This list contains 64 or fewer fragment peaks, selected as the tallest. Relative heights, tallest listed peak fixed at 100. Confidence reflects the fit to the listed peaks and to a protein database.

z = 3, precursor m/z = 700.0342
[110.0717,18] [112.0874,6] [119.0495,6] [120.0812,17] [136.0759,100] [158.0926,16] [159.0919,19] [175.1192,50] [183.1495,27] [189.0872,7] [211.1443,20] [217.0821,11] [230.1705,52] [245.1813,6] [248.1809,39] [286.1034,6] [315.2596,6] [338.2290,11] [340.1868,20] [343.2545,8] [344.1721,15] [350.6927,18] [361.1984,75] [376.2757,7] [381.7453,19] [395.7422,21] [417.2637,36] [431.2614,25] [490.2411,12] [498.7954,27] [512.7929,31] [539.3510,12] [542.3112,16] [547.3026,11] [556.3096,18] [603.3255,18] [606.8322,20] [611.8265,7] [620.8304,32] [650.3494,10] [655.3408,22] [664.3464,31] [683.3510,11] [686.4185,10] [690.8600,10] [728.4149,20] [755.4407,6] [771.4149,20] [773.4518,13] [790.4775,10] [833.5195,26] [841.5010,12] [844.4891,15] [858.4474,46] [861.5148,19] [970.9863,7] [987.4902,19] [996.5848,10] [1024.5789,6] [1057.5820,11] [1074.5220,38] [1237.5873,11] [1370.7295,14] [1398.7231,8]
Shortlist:
1. [+229.1629]-RLGFSAYSESAPLEWR [near certain]
Modifications: a TMT 6/10/11-plex tag on the N-terminus
Formula: C93[13C]4H145N24[15N]O27
Calculated monoisotopic mass: 2097.0846 Da
Share of listed intensity explained: 77%
Cleavages seen: 11 of 15
Fragment assignments: imm Y = 136.0759; y2 = 361.1984; intact tag = 230.1705; y1 = 175.1192; y7 = 858.4474; y9 = 1074.5220; b9++ = 620.8304; b10++ = 664.3464; b7++ = 512.7929; int PL-CO = 183.1495; a6 = 833.5195; b6++ = 431.2614; b10-H2O++ = 655.3408; b5++ = 395.7422; y6 = 771.4149; int PL = 211.1443; int PLE = 340.1868; imm W = 159.0919; b6 = 861.5148; y8 = 987.4902; y5++ = 350.6927; b8++ = 556.3096; y4 = 603.3255; imm F = 120.0812; y1-NH3 = 158.0926; b6-NH3 = 844.4891; y2-NH3 = 344.1721; a11 = 1370.7295; b5-NH3 = 773.4518; y3 = 490.2411; b3-NH3 = 539.3510; y5-NH3 = 683.3510; b8-H2O++ = 547.3026; y10 = 1237.5873; int SE = 217.0821; b5 = 790.4775; b4-NH3 = 686.4185; a7 = 996.5848; b11-H2O++ = 690.8600; b11 = 1398.7231; b9-H2O++ = 611.8265; int SE-CO = 189.0872; b7 = 1024.5789; imm R-NH3 = 112.0874

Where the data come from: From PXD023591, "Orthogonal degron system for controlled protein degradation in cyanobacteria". Sample origin: Synechococcus elongatus PCC 7942 = FACHB-805. The study installs and optimizes an orthogonal degron system for inducible, controlled protein degradation in the cyanobacterium Synechococcus elongatus PCC 7942. Proteome-wide effects were assessed by TMT-labelled quantitative proteomics comparing uninduced cultures with cultures induced for 2 h and 4 h, three replicates each, all multiplexed in one run. Sample conditions: strain: PCC 7942; method: TMT labelling, nanoLC-MS/MS Q Exactive HF-X, HCD DDA; mixed conditions: uninduced, 2 h induced, 4 h induced degron system (3 replicates each). Cleaved with trypsin.